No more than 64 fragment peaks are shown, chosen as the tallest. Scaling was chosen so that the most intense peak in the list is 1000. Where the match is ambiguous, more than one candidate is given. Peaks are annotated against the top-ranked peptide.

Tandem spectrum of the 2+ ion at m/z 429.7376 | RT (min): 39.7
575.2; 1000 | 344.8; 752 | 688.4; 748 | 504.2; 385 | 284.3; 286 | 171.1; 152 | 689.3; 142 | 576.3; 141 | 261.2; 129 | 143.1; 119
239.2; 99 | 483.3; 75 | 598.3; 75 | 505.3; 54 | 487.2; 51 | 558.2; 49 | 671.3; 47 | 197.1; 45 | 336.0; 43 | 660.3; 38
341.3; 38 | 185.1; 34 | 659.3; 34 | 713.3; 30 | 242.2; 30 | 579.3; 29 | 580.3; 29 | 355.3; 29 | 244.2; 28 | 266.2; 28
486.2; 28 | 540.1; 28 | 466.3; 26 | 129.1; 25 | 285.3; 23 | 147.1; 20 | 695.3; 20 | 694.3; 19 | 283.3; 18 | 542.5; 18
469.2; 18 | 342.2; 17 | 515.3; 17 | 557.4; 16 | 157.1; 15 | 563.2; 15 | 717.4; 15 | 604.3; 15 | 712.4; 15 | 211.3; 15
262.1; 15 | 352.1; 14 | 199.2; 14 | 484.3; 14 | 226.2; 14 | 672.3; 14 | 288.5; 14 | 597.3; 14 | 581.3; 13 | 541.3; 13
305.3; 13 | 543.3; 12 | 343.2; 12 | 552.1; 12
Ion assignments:
| m/z | ion |
|---|---|
| 147.1 | y1+ +K |
| 261.2 | y2+ +N |
| 504.2 | y4+ +QD |
| 575.2 | y5+ +A |
| 688.4 | y6+ +L |
| 344.8 | y6++ |
| 171.1 | b2+ +GL |
| 284.3 | b3+ +L |
| 355.3 | b4+ +A |
| 483.3 | b5+ +Q |
| 598.3 | b6+ +D |
| 129.1 | y1-H2O+ |
| 244.2 | y2-NH3+ |
| 486.2 | y4-H2O+ |
| 487.2 | y4-NH3+ |
| 558.2 | y5-NH3+ |
| 671.3 | y6-NH3+ |
| 266.2 | b3-H2O+ |
| 466.3 | b5-NH3+ |
| 143.1 | a2+ |
| 484.3 | b5+ 13C |
| 505.3 | y4+ 13C |
| 576.3 | y5+ 13C |
| 672.3 | y6-NH3+ 13C |
| 689.3 | y6+ 13C |
Top candidate: GLLAQDNK
Estimated probability: 99%
Molecular formula: C36H63N11O13 | Calculated mass: 857.4607 Da | Explained intensity: 83% | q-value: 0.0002 | Protein: CheW2 protein (cheW2, Q6MJF0) | Position in protein: 288-295 | Species: Bdellovibrio bacteriovorus | Neutral mass: 857.461 Da | Order not shown by the fragments: G1-L2

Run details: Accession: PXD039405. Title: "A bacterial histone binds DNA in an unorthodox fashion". Recorded for this sample: organism: Bdellovibrio bacteriovorus; material: cells; extract: sucrose gradient top fraction (soluble cytosolic proteins); method: LTQ Orbitrap Velos, CID, 120 min stepped gradient. Protease for the digest: trypsin. For these spectra the fragmentation method was CID. Low-resolution MS/MS; allow 0.5 m/z on fragment masses.